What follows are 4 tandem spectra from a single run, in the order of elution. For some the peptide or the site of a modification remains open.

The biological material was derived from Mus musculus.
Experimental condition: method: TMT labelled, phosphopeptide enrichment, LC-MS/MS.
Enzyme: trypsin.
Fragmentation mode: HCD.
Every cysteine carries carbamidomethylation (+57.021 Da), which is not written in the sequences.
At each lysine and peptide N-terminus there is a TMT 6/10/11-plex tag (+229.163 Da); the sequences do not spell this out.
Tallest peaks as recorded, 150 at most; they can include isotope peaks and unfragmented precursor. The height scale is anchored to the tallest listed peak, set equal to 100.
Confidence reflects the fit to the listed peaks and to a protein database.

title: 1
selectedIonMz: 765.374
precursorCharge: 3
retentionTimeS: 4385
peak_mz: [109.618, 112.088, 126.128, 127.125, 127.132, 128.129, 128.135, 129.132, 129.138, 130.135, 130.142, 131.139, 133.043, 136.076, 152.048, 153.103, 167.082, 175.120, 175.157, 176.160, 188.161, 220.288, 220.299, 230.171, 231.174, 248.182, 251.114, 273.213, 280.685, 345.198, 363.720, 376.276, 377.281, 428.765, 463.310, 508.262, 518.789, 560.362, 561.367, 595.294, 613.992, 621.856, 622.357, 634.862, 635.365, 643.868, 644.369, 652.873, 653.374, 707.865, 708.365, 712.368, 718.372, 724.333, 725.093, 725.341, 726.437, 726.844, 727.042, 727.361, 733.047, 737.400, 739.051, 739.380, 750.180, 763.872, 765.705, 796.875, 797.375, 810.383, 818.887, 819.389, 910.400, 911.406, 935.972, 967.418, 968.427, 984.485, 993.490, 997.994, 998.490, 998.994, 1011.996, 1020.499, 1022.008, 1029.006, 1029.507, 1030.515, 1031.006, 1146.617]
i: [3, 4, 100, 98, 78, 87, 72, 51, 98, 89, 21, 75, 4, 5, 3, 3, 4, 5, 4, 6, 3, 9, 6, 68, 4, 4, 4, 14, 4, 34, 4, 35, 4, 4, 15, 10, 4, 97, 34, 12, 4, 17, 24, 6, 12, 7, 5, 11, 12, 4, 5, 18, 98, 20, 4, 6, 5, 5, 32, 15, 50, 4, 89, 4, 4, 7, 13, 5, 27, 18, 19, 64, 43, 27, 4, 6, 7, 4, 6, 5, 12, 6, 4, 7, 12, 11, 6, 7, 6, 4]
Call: DYSEADGLSERTT(ph)PSK, 80% / DYSEADGLSERT(ph)TPSK, 15%
Ion assignments for the first candidate:
376.276 y1
463.310 y2
560.362 y3
280.685 y3(2+)
345.198 b1
508.262 b2
595.294 b3
724.333 b4
910.400 b6
967.418 b7
726.844 b11(2+)
643.868 y10-98(2+)
818.887 b13-98(2+)
112.088 Imm-R-17
136.076 Imm-Y
230.171 whole tag
126.128 tag reporter
127.125 tag reporter
127.132 tag reporter
128.129 tag reporter
128.135 tag reporter
129.132 tag reporter
129.138 tag reporter
130.135 tag reporter
130.142 tag reporter
131.139 tag reporter
231.174 whole tag isotope
377.281 y1 isotope
561.367 y3 isotope
644.369 y10-98(2+) isotope
725.341 b4 isotope
911.406 b6 isotope
968.427 b7 isotope

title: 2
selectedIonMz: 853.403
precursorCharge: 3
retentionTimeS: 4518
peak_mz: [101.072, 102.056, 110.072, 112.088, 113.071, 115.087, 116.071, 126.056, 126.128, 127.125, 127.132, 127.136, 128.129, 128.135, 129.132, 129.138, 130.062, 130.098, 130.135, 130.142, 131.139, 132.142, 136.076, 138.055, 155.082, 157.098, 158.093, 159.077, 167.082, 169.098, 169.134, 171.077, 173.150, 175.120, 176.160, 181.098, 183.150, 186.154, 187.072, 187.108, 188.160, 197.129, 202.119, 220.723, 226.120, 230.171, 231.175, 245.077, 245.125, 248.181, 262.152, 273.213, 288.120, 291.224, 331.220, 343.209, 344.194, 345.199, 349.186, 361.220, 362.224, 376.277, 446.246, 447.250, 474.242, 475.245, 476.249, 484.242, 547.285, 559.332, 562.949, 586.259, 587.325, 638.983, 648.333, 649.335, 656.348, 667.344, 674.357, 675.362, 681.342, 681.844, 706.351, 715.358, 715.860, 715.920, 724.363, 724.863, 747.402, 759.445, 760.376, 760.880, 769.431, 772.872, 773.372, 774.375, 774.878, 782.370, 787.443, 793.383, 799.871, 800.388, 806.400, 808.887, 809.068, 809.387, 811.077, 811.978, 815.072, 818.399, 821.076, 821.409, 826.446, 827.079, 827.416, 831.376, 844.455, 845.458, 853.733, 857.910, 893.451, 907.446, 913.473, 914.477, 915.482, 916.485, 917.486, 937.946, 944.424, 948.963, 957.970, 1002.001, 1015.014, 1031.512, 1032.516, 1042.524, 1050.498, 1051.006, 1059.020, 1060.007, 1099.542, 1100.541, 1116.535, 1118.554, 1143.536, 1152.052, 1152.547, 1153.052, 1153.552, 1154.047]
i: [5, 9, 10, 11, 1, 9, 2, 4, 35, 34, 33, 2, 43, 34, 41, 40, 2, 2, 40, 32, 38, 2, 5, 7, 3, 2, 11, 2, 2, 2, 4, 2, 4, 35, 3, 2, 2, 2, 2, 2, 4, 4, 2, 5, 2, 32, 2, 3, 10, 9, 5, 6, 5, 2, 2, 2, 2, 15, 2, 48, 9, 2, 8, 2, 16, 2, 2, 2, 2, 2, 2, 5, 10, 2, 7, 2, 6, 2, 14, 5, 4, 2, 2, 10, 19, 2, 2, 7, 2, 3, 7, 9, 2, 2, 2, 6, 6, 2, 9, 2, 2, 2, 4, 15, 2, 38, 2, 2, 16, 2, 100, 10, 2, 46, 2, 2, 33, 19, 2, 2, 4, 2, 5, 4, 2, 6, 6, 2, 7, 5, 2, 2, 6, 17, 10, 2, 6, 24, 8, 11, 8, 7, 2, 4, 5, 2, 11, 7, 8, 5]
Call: DELSLEDSSRGES(ph)PVTADVSR, 99%
Chemical formula: C98[13C]4H170N28[15N]O45P; Monoisotopic mass: 2557.1748 Da; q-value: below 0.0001
Ion assignments:
175.120 y1
262.152 y2
361.220 y3
547.285 y5
648.333 y6
747.402 y7
844.455 y8
345.199 b1
474.242 b2
587.325 b3
674.357 b4
787.443 b5
916.485 b6
1031.512 b7
1118.554 b8
681.342 b10(2+)
774.375 b12(2+)
158.093 y1-17
245.125 y2-17
343.209 y3-18
344.194 y3-17
826.446 y8-18
913.473 y9-98
1042.524 y10-98
1099.542 y11-98
715.358 y14-98(2+)
772.872 y15-98(2+)
656.348 b4-18
769.431 b5-18
808.887 b13-98(2+)
1050.498 b18-98(2+)
446.246 a2
559.332 a3
759.445 a5
288.120 internal TAD
484.242 internal PVTAD
102.056 Imm-E
112.088 Imm-R-17
230.171 whole tag
126.128 tag reporter
127.125 tag reporter
127.132 tag reporter
127.136 tag reporter
128.129 tag reporter
128.135 tag reporter
129.132 tag reporter
129.138 tag reporter
130.135 tag reporter
130.142 tag reporter
131.139 tag reporter
132.142 tag reporter isotope
231.175 whole tag isotope
362.224 y3 isotope
447.250 a2 isotope
475.245 b2 isotope
649.335 y6 isotope
675.362 b4 isotope
681.844 b10(2+) isotope
773.372 y15-98(2+) isotope
774.878 b12(2+) isotope
845.458 y8 isotope
914.477 y9-98 isotope
915.482 y9-98 2nd isotope
917.486 b6 isotope
1032.516 b7 isotope
1100.541 y11-98 isotope

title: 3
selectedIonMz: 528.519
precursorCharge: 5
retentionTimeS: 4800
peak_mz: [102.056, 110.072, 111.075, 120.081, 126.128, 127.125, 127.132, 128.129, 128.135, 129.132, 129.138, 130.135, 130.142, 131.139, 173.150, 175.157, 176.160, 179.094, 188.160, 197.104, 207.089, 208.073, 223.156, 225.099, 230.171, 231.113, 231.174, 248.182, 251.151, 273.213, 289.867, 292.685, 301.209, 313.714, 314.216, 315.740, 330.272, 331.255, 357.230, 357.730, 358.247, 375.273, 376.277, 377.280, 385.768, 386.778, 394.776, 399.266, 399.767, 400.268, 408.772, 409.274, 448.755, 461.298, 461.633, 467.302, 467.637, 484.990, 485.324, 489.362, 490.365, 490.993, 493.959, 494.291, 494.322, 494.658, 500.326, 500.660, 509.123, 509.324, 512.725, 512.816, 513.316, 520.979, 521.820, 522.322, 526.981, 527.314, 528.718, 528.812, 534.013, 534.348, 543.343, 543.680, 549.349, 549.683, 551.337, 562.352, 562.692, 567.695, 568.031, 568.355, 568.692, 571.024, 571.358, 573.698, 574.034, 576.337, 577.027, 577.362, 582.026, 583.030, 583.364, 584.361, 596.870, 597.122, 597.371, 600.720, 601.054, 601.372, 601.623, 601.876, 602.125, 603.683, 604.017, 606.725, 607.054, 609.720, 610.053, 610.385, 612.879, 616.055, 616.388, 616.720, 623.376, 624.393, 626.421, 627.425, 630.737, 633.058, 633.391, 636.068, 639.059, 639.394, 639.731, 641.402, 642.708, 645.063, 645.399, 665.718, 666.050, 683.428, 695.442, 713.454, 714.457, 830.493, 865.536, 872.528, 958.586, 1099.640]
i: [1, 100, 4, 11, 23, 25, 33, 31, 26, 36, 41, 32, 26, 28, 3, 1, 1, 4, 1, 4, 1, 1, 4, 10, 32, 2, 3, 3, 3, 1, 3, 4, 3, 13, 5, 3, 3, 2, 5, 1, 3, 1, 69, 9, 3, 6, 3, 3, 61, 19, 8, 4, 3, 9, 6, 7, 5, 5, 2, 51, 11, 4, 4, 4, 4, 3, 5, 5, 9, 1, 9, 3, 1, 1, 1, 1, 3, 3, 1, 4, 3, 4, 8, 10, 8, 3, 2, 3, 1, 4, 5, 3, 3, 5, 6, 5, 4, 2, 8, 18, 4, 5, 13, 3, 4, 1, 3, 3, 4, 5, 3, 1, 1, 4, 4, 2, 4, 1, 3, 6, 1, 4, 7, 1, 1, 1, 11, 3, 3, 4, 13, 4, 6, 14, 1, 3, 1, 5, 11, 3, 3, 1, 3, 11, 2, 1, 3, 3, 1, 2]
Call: AKGT(ph)PEKVFTVSHIK, 95%
Chemical formula: C107[13C]16H205N24[15N]4O32P; Monoisotopic mass: 2637.5431 Da
Ion assignments:
376.277 y1
489.362 y2
626.421 y3
313.714 y3(2+)
713.454 y4
357.230 y4(2+)
301.209 b1
358.247 b3(2+)
448.755 b4(2+)
493.959 b7(3+)
642.708 b11(3+)
695.442 y4-18
521.820 y7-18(2+)
399.767 b4-98(2+)
512.816 b6-98(2+)
273.213 a1
197.104 internal SH-28
207.089 internal SH-18
223.156 internal HI-28
225.099 internal SH
251.151 internal HI
584.361 internal PEK
683.428 internal PEKV
102.056 Imm-E
110.072 Imm-H
120.081 Imm-F
230.171 whole tag
126.128 tag reporter
127.125 tag reporter
127.132 tag reporter
128.129 tag reporter
128.135 tag reporter
129.132 tag reporter
129.138 tag reporter
130.135 tag reporter
130.142 tag reporter
131.139 tag reporter
111.075 Imm-H isotope
231.174 whole tag isotope
314.216 y3(2+) isotope
357.730 y4(2+) isotope
377.280 y1 isotope
400.268 b4-98(2+) isotope
490.365 y2 isotope
494.291 b7(3+) isotope
513.316 b6-98(2+) isotope
522.322 y7-18(2+) isotope
627.425 y3 isotope
714.457 y4 isotope

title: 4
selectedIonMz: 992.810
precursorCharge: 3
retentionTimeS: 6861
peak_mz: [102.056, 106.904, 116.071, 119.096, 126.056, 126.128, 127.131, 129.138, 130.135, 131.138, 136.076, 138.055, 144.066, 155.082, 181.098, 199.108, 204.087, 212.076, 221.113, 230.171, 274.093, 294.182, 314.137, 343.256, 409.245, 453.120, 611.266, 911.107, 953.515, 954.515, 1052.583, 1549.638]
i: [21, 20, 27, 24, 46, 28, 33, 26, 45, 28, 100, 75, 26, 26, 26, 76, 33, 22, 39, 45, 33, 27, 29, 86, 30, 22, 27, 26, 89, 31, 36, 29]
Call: LPPTEGEVYQTPGAGQGTPESSGPLT(ph)P, 35% / LPPTEGEVYQT(ph)PGAGQGTPESSGPLTP, 10% / LPPTEGEVY(ph)QTPGAGQGTPESSGPLTP, 5%
Ion assignments for the first candidate:
116.071 y1
343.256 b1
953.515 b7
1052.583 b8
199.108 y2-98
409.245 y4-98
155.082 internal PG
314.137 internal PES
611.266 internal PPTEGE
102.056 Imm-E
136.076 Imm-Y
230.171 whole tag
126.128 tag reporter
127.131 tag reporter
129.138 tag reporter
130.135 tag reporter
131.138 tag reporter
954.515 b7 isotope